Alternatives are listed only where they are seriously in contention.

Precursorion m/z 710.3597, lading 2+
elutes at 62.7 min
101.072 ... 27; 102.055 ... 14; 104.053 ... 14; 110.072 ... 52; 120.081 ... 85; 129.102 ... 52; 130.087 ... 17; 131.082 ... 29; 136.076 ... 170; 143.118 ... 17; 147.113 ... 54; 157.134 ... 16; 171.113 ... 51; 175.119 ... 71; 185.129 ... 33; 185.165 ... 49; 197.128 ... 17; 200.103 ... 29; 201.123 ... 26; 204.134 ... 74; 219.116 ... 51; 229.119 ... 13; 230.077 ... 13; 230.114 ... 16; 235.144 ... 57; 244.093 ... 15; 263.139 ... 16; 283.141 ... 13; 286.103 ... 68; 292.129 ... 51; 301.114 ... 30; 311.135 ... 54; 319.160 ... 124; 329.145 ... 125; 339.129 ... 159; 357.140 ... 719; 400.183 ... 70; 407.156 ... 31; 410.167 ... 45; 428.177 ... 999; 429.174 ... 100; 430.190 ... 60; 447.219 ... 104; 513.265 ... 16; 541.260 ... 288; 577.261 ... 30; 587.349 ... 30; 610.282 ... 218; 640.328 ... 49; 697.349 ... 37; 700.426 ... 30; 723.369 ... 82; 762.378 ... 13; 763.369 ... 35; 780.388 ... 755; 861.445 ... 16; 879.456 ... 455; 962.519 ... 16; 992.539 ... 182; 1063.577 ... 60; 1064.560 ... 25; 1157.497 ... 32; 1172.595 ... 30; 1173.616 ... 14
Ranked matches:
  [-17.0265]-QSSAALVGLYQDGK [99%]
Modified residues: cyclisation to pyroglutamate on the N-terminus | Molecular formula: C62H98N16O22 | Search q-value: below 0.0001 | Protein: Polyamine ABC trasnporter, periplasmic polyamine-binding protein (Pden_2151, A1B3Z9) | Residues: 304-317 | Species: Paracoccus denitrificans | Stretches of unproven order: Q1-S3
Fragment matches:
101.072 ... 27 = imm. Q; 102.055 ... 14 = ?; 104.053 ... 14 = ?; 110.072 ... 52 = ?; 120.081 ... 85 = ?; 129.102 ... 52 = y(1)-H2O; 130.087 ... 17 = y(1)-NH3; 131.082 ... 29 = ?; 136.076 ... 170 = imm. Y; 143.118 ... 17 = internal GL-CO; 147.113 ... 54 = y(1); 157.134 ... 16 = internal AL-CO; 171.113 ... 51 = internal GL; 175.119 ... 71 = ?; 185.129 ... 33 = internal AL; 185.165 ... 49 = ?; 197.128 ... 17 = ?; 200.103 ... 29 = ?; 201.123 ... 26 = ?; 204.134 ... 74 = y(2); 219.116 ... 51 = ?; 229.119 ... 13 = ?; 230.077 ... 13 = ?; 230.114 ... 16 = internal SAA; 235.144 ... 57 = ?; 244.093 ... 15 = internal QD; 263.139 ... 16 = ?; 283.141 ... 13 = ?; 286.103 ... 68 = b(3); 292.129 ... 51 = internal YQ; 301.114 ... 30 = internal QDG; 311.135 ... 54 = ?; 319.160 ... 124 = y(3); 329.145 ... 125 = a(4); 339.129 ... 159 = b(4)-H2O; 357.140 ... 719 = b(4); 400.183 ... 70 = a(5); 407.156 ... 31 = internal YQD; 410.167 ... 45 = b(5)-H2O; 428.177 ... 999 = b(5); 429.174 ... 100 = ?; 430.190 ... 60 = y(4)-NH3; 447.219 ... 104 = y(4); 513.265 ... 16 = a(6); 541.260 ... 288 = b(6); 577.261 ... 30 = ?; 587.349 ... 30 = ?; 610.282 ... 218 = y(5); 640.328 ... 49 = b(7); 697.349 ... 37 = b(8); 700.426 ... 30 = ?; 723.369 ... 82 = y(6); 762.378 ... 13 = y(7)-H2O; 763.369 ... 35 = ?; 780.388 ... 755 = y(7); 861.445 ... 16 = y(8)-H2O; 879.456 ... 455 = y(8); 962.519 ... 16 = ?; 992.539 ... 182 = y(9); 1063.577 ... 60 = y(10); 1064.560 ... 25 = ?; 1157.497 ... 32 = ?; 1172.595 ... 30 = ?; 1173.616 ... 14 = ?

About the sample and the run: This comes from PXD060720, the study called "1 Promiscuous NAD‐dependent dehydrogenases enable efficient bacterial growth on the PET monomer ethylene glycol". The sample was sourced from Paracoccus denitrificans SD1. Conditions of this sample: material: cells. Peptides were generated by digestion with trypsin. The peptide ions were fragmented by HCD; the mass spectrometer was Orbitrap Exploris 480.